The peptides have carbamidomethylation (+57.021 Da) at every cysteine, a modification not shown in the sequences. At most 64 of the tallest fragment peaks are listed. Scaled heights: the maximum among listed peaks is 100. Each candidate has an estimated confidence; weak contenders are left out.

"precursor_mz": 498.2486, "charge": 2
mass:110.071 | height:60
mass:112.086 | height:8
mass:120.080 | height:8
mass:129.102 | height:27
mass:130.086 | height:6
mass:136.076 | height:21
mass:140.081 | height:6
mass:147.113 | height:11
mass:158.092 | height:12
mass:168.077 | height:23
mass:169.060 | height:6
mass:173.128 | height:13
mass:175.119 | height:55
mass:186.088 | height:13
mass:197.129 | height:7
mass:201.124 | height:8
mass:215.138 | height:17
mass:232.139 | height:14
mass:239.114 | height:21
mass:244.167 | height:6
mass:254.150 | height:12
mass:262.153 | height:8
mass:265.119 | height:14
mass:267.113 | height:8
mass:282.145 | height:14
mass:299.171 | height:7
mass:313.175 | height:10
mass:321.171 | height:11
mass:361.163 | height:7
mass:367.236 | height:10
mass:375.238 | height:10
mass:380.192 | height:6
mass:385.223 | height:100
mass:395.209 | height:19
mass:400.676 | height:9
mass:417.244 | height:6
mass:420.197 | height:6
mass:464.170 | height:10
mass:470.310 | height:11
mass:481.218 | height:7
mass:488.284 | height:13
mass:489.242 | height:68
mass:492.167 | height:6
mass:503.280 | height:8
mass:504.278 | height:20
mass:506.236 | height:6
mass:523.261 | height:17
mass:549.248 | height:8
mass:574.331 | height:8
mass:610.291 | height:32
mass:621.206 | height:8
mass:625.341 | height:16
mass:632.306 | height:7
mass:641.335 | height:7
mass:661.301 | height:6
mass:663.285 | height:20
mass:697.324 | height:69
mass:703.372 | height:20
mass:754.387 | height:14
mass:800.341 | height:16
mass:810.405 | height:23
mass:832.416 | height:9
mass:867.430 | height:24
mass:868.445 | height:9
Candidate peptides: {"QGLSSQYGR": "confident"}
Modifications: none | Elemental formula: C41H66N14O15 | Calculated monoisotopic mass: 994.4832 Da | Matched intensity: 39% | Cleavages seen: 7 of 8 | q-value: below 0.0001 | Stretches of unproven order: Q6-Y7
Fragment ions:
y6+: 697.324
p-H2O++: 489.242
y1+: 175.119
y5+: 610.291
y8+: 867.430
y7+: 810.405
b2-H2O+: 168.077
imm. Y: 136.076
y4+: 523.261
y2+: 232.139
b3-NH3+: 282.145
b2+: 186.088
a2+: 158.092
imm. R-NH3: 112.086
b3+: 299.171
b2-NH3+: 169.060
y4-NH3+: 506.236

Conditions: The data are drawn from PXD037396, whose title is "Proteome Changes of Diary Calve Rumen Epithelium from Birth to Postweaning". Source organism: Bos taurus. Experimental condition: strain: Holstein; material: rumen epithelium. Proteins were proteolysed with trypsin. Run on Q Exactive HF, fragmented with HCD.